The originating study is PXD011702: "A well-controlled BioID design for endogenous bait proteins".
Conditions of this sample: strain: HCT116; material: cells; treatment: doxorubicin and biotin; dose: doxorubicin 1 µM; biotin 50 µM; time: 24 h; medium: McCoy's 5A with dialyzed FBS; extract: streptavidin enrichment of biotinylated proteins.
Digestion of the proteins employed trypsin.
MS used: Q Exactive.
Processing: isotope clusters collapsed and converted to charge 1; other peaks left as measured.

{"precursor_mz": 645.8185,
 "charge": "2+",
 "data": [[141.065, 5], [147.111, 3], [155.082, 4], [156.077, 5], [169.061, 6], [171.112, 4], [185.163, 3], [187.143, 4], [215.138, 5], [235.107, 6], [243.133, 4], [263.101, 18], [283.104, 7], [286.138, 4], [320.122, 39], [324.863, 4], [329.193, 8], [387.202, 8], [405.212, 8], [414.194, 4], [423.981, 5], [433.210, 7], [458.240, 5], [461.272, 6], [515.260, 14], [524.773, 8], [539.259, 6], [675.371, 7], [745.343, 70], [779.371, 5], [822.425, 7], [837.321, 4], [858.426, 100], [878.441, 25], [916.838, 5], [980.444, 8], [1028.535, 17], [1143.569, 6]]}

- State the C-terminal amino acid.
  Arginine [R].

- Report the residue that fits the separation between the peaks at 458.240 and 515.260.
  Gap: 57.020 | Match: glycine (G) | Residue mass: 57.021

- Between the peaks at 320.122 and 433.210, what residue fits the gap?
  Between the peaks lies a gap of 113.088, matching leucine or isoleucine (L/I), for which the residue mass is 113.084.

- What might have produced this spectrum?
  FDGILTEGEGPR
Probability: 99%
Close rivals: none

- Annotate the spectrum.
  m/z 329.193: y3
m/z 458.240: y4
m/z 515.260: y5
m/z 745.343: y7
m/z 858.426: y8
m/z 1028.535: y10
m/z 1143.569: y11
m/z 263.101: b2
m/z 320.122: b3
m/z 433.210: b4
m/z 235.107: a2
m/z 405.212: a4
m/z 155.082: int(GP)
m/z 171.112: int(GI)
m/z 187.143: int(LT-CO)
m/z 215.138: int(LT)
m/z 286.138: int(DGI)

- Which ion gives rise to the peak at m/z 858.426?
  m/z 858.426 is y8: the last 8 residues (LTEGEGPR), charge 1+.

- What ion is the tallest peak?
  Ion: y8. m/z: 858.426. Corresponds to the last 8 residues (LTEGEGPR), charge 1+.